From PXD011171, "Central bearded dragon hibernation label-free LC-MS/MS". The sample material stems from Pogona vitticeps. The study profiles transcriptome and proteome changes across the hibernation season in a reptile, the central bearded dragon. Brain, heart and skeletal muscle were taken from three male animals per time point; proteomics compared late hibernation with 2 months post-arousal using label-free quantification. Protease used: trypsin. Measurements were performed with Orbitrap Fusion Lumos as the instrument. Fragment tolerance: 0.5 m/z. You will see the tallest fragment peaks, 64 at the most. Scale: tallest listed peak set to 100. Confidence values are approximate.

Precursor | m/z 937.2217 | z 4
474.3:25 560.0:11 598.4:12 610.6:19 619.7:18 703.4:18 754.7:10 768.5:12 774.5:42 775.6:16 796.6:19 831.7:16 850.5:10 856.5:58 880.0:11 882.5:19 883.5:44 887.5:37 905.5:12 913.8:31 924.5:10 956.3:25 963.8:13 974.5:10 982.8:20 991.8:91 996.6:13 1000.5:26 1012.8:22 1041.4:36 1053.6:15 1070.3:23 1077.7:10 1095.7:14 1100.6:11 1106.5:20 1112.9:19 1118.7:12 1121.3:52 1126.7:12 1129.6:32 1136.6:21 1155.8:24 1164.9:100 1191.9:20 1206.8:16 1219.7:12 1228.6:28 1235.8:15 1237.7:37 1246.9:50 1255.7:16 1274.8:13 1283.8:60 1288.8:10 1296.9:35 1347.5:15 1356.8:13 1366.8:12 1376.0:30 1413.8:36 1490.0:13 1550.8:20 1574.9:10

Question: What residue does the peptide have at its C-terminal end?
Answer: R, arginine.

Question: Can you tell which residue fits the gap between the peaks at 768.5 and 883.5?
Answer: The step is 115.0; aspartate (D) has residue mass 115.0 and matches it.

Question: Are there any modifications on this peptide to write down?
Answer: Yes. To be listed: acetylation on the N-terminus and carbamidomethylation on C16.

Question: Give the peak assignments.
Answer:
y4 474.3
y6 +ND 703.4
y7 +A 774.5
y8 +I 887.5
y9 +I 1000.5
y10 +E 1129.6
y11 +V 1228.6
y12 +K 1356.8
y13 +G 1413.8
y14 +H 1550.8
y16++ +FQ 913.8
y18++ +GV 991.8
y19++ +V 1041.4
y20++ +C(+57.02) 1121.3
y21++ +S 1164.9
y23++ +TY 1296.9
y24++ +T 1347.5
y25++ +G 1376.0
y27++ +DL 1490.0
y29++ +GI 1574.9
b6 598.4
b8 +GI 768.5
b9 +D 883.5
b10 +L 996.6
b11 +G 1053.6
b13 +TT 1255.7
y21-H2O++ 1155.8
y25-H2O++ 1366.8
b12-H2O 1136.6
b13-H2O 1237.7
y7 M+1 775.6

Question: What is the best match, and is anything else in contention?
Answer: (+42.01)-SKGPSVGIDLGTTYSC(+57.02)VGVFQHGKVEIIANDQGNR
Estimated confidence: 0.98

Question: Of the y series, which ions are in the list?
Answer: y4, y6, y7, y8, y9, y10, y11, y12, y13, y14, y16, y18, y19, y20, y21, y23, y24, y25, y27 and y29.